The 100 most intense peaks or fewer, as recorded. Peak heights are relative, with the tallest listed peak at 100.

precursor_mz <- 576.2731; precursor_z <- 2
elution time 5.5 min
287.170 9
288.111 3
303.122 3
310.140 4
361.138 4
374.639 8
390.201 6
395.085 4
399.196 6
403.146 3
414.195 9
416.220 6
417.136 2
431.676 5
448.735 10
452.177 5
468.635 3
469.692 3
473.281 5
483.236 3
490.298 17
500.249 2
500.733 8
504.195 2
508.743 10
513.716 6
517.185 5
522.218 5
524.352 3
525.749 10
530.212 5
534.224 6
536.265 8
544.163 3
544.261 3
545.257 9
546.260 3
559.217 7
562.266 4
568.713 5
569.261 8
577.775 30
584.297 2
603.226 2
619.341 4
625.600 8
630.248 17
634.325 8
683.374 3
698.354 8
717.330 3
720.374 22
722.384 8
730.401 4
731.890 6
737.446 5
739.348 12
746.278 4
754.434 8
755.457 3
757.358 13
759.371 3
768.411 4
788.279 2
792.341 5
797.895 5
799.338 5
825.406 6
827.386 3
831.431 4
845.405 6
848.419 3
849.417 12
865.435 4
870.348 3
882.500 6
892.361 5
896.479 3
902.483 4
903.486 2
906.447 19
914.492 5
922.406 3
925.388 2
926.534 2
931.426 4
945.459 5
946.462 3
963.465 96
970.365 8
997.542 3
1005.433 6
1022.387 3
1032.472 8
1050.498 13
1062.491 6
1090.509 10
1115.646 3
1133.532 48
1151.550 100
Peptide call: TSGGETEETLK
Probability: 99%
Modifications: none
Chemical formula: C46H78N12O22
Calculated monoisotopic mass: 1150.5354 Da
Error: -3.2 ppm
Explained intensity: 38%
Bonds covered: 9 of 10
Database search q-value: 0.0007
Peptide ends: one end was not made by the enzyme
Residues whose order the peaks leave open: E8-T9
Ions assigned:
y4: 490.30
y5: 619.34
y6: 720.37
y7: 849.42
y8: 906.45
y9: 963.47
y10: 1050.50
y10++: 525.75
b9: 892.36
b10: 1005.43
y9-H2O: 945.46
y10-H2O: 1032.47
p: 1151.55
y9-H2O 13C: 946.46

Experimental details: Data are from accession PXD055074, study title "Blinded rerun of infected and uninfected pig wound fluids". Taxonomy: Sus scrofa domesticus. Experimental condition: material: wound fluid from dressing; time: 24 hours post infection (day 1); extract: endogenous peptides (30 kDa filtrate). The digesting enzyme was trypsin. Measured on timsTOF HT.